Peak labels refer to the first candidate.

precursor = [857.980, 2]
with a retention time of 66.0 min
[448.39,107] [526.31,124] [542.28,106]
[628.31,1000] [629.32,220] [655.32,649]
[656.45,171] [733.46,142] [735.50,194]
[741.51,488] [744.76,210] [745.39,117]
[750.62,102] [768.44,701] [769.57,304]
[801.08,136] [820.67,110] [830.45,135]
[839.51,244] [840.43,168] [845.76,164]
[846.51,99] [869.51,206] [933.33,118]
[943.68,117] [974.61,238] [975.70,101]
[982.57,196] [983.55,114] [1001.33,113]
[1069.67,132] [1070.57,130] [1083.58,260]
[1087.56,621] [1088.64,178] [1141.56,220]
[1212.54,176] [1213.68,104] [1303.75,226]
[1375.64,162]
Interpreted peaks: y5 at 628.31 | y6 +L at 741.51 | y7 +Q at 869.51 | y8 +L at 982.57 | y9 +T at 1083.58 | y9^2 at 542.28 | y11 +GY at 1303.75 | y13^2 +AL at 744.76 | b8 at 733.46 | b10 +LQ at 974.61 | b11 +L at 1087.56 | b11-H2O at 1069.67 | y5+i at 629.32 | b10+i at 975.70 | y8+i at 983.55 | b11+i at 1088.64
Top hit: GVAALGYTLQLPLQDR
ID confidence: probable, 90%
Matched intensity: 49% | Bond coverage: 7 of 15

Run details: Sample details: run type: fraction series; organism: Methanosaeta and Candidatus Velamenicoccus archaeovorus (enrichment culture); material: cells; medium: methanogenic medium with limonene as carbon source; fraction: gel slice 01. The protease used was trypsin. The measurements used LTQ Orbitrap Velos as the mass spectrometer and CID for fragmentation. Fragment masses are of low resolution, good to about 0.5 m/z.